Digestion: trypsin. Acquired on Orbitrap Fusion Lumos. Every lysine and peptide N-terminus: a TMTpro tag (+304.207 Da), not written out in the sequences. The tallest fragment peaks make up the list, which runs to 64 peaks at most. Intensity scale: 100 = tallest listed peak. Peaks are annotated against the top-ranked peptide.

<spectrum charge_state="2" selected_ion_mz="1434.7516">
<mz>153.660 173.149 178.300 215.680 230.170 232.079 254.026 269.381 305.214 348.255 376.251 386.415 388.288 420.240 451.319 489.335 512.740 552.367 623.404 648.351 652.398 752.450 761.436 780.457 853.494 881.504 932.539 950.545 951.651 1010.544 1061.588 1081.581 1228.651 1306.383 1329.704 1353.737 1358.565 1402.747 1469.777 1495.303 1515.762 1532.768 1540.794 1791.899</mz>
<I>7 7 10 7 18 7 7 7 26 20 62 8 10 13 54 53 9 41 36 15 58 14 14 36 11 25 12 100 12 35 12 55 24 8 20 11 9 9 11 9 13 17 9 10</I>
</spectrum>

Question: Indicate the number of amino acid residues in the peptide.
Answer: 20 amino acid residues.

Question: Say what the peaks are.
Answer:
whole tag: 305.214
a1: 348.255
b1: 376.251
y1: 451.319
b2: 489.335
y2: 552.367
y3: 623.404
b3: 652.398
y4: 752.450
b4: 780.457
y5: 853.494
b5: 881.504
y6-H2O: 932.539
y6: 950.545
b6: 1010.544
y7-NH3: 1061.588
b7: 1081.581
b8: 1228.651
b9: 1329.704
y9: 1353.737
b11: 1515.762

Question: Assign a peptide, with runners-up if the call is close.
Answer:
1) ALYQTEAFTADFQQPTEATK: confident

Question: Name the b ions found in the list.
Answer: b1, b2, b3, b4, b5, b6, b7, b8, b9 and b11.